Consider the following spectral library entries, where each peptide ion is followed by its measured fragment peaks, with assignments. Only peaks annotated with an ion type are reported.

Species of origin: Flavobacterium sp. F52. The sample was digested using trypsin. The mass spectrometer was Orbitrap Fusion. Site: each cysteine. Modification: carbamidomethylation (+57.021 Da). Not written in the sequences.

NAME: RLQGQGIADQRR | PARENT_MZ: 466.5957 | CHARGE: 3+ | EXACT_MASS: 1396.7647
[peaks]
[460.920,1000] p-NH3^3
[628.315,948] y5-NH3
[640.352,944] b6
[621.337,889] y11^2
[939.497,865] b9
[557.276,451] y4-NH3
[230.145,328] y3^2
[442.250,326] y3-NH3
[455.272,325] b4
[623.321,315] b6-NH3
[612.832,287] y11-NH3^2
[564.794,239] y10^2
[798.419,211] y7-NH3
[753.435,211] b7
[574.309,202] y4
[583.331,199] b5
[922.470,197] b9-NH3
[645.340,160] y5
[556.283,143] y10-NH3^2
[725.440,143] a7
[555.334,141] a5
[627.331,127] y5-H2O
[320.680,123] b6^2
[741.401,123] y6-NH3
[500.769,111] y9^2
[398.249,110] b3
[460.594,107] p-H2O^3
[459.279,96] y3
[408.230,86] y7^2
[736.401,75] b7-NH3
[438.242,70] b4-NH3
[379.717,63] y6^2
[314.664,62] y5-NH3^2
[824.474,62] b8
[427.276,55] a4
[314.193,51] y2-NH3
[983.506,50] y9-NH3
[287.656,49] y4^2
Estimated confidence: 0.99

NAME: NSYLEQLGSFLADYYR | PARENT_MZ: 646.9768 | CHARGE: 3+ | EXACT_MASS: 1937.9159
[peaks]
[687.306,1000] y5
[800.390,549] y6
[616.271,352] y4
[501.246,217] y3
[735.328,186] b6
[607.270,110] b5
[947.456,96] y7
[478.227,89] b4
[365.144,87] b3
[848.410,82] b7
[1091.522,77] y9
[718.307,56] b6-NH3
[1073.505,56] y9-H2O
[1034.498,50] y8
[905.430,43] b8
[579.271,41] a5
[321.157,30] y2-NH3
[371.190,26] int. LEQ
[1121.532,24] b10-H2O
[406.199,22] int. YLE
[722.342,21] y12-H2O^2
Estimated confidence: 0.99

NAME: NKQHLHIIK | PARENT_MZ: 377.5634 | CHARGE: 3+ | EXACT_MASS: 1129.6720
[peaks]
[510.336,1000] y4
[758.402,840] b6
[436.254,777] b7^2
[379.704,736] b6^2
[371.196,696] b6-NH3^2
[760.477,692] y6
[508.262,549] b4
[623.417,530] y5
[373.280,490] y3
[371.892,435] p-NH3^3
[490.257,407] b4-H2O
[516.265,397] int. QHLH
[621.349,390] b5
[604.319,253] b5-NH3
[260.199,251] y2
[343.211,249] a3
[508.820,247] y8^2
[255.673,230] y4^2
[491.229,224] b4-NH3
[593.349,194] a5
Estimated confidence: 0.99